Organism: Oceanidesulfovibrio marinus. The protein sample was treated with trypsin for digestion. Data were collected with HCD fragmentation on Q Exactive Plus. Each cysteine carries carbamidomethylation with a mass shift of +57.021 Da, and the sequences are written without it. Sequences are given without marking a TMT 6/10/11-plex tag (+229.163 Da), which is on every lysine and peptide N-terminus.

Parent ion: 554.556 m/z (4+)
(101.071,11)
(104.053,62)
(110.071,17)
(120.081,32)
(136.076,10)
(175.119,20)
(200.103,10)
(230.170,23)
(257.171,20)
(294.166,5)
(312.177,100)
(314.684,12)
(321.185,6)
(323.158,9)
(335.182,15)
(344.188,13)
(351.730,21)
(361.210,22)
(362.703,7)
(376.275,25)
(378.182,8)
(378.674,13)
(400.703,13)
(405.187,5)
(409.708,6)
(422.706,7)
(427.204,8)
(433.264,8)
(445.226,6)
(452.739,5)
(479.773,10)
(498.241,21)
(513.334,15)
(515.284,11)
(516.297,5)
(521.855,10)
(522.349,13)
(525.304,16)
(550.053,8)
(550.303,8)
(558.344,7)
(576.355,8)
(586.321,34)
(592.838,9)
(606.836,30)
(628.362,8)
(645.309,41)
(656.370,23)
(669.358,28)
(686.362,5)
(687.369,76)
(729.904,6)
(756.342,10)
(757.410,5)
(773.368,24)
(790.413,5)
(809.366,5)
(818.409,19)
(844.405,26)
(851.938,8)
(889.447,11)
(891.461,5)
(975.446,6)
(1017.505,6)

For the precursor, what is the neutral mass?
The expression (m/z − 1.00728) × 4 evaluates to 2214.195 Da.

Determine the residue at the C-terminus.
It is lysine (K).

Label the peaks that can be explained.
y1 +K = 376.275, y2 +H = 513.334, y2(2+) = 257.171, y3 +D = 628.362, y3(2+) = 314.684, y4 +E = 757.410, y5(2+) +F = 452.739, y6(3+) +V = 335.182, b2(2+) +KD = 351.730, b3(2+) +Y = 433.264, b5(2+) +PS = 525.304, b6(2+) +Y = 606.836, b7(2+) +V = 656.370, b8(2+) +F = 729.904, b10(2+) +ED = 851.938, b5-H2O(2+) = 516.297, precursor-H2O(4+) = 550.053, precursor-NH3(4+) = 550.303, H immonium = 110.071, F immonium = 120.081, Y immonium = 136.076, intact tag = 230.170

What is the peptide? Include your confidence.
  KDYPSYVFEDHK - high
Likely co-fragmented peptide: MPGATMAQFADHR, 3+, precursor 554.61. Ions: y1 = 175.119, y2 = 312.177, y3 = 427.204, y4 = 498.241, b3 = 515.284, b4 = 586.321, y5 = 645.309, b5 = 687.369, y6 = 773.368, b6 = 818.409, y7 = 844.405, b7 = 889.447, y8 = 975.446, b8 = 1017.505